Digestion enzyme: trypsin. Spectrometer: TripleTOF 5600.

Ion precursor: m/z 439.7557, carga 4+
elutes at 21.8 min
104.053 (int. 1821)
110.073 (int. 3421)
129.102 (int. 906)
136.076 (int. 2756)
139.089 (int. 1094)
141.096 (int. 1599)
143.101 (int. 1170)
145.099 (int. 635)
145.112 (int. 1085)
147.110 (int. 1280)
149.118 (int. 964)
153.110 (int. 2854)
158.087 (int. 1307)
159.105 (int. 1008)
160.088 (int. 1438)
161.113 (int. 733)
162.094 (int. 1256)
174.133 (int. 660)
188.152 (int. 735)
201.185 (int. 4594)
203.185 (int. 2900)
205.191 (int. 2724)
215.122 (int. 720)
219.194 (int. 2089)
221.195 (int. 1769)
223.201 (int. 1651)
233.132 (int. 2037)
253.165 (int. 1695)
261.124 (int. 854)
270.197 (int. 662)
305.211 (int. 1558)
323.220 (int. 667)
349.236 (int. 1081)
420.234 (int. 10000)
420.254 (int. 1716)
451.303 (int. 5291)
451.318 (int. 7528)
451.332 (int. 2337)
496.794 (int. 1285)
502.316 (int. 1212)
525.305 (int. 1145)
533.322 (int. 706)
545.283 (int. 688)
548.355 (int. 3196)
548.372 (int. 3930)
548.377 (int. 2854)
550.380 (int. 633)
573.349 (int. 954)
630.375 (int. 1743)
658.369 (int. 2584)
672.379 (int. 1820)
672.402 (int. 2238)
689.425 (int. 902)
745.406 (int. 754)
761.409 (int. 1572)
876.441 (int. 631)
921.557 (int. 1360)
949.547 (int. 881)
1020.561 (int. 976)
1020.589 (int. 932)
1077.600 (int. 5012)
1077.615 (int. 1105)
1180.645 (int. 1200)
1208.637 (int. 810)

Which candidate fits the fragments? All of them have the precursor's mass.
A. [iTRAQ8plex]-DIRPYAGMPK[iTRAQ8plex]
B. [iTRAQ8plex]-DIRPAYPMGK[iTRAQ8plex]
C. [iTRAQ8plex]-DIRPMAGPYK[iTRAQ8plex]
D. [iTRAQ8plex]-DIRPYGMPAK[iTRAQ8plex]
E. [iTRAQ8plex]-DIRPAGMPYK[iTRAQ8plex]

Answer: A

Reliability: very high
Assigned peaks: 451.318 [y1] | 548.372 [y2] | 420.234 [b1] | 533.322 [b2] | 689.425 [b3] | 949.547 [b5] | 1020.589 [b6] | 1077.600 [b7] | 1208.637 [b8] | 672.402 [b3-NH3] | 1180.645 [a8] | 104.053 [imm(M)] | 136.076 [imm(Y)] | 305.211 [tag ion]